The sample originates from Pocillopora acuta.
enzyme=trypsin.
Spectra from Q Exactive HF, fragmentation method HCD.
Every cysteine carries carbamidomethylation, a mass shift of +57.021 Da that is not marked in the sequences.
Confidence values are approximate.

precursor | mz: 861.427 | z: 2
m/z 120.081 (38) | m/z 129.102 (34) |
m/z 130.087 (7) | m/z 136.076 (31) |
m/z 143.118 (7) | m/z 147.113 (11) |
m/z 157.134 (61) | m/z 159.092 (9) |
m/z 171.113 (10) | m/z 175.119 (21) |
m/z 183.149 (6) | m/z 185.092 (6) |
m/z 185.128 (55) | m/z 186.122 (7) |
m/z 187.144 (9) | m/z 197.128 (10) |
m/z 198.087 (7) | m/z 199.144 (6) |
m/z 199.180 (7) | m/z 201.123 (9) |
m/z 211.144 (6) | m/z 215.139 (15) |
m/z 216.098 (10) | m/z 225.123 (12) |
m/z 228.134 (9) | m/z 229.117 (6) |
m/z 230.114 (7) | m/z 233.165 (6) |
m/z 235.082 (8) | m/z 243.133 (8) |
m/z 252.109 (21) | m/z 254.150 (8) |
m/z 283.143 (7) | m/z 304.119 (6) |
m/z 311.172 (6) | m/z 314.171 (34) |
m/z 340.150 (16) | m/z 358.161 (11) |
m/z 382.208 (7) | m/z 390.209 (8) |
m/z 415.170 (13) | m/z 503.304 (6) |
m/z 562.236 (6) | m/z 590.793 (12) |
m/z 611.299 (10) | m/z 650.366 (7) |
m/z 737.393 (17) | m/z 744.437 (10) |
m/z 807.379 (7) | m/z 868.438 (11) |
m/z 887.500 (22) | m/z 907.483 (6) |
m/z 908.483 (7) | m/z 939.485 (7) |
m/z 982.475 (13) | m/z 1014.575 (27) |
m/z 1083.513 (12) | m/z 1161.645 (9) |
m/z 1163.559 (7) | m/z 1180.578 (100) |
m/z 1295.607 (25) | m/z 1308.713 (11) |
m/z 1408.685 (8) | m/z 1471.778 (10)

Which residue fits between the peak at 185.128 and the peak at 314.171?
A residue mass of 129.043, that of glutamate (E), matches the observed gap of 129.043.

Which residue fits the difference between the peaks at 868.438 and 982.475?
Measured gap 114.037 versus residue mass 114.043: a match to asparagine (N).

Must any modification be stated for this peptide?
Negative.

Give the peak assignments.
{"120.081": "immonium F", "157.134": "a2", "175.119": "y1", "185.128": "b2", "187.144": "internal LT-CO", "197.128": "internal LT-H2O", "198.087": "internal TN-H2O", "201.123": "internal LD-CO", "215.139": "internal LT", "216.098": "internal TN", "225.123": "internal IE-H2O", "229.117": "internal LD", "243.133": "internal IE", "314.171": "b3", "340.150": "internal ELD-H2O", "358.161": "internal ELD", "390.209": "y3", "590.793": "y10^2", "650.366": "y5", "737.393": "y6", "868.438": "y7", "982.475": "y8", "1163.559": "y10-NH3", "1180.578": "y10", "1295.607": "y11", "1408.685": "y12"}

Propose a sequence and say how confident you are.
1. AIELDPTNMSFLTNR - 99%

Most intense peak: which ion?
At m/z 1180.578 the ion is y10, which denotes the last 10 residues (PTNMSFLTNR), charge 1+.

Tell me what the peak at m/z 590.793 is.
m/z 590.793 is y10^2: the last 10 residues (PTNMSFLTNR), charge 2+.

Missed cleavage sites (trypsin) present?
None were missed.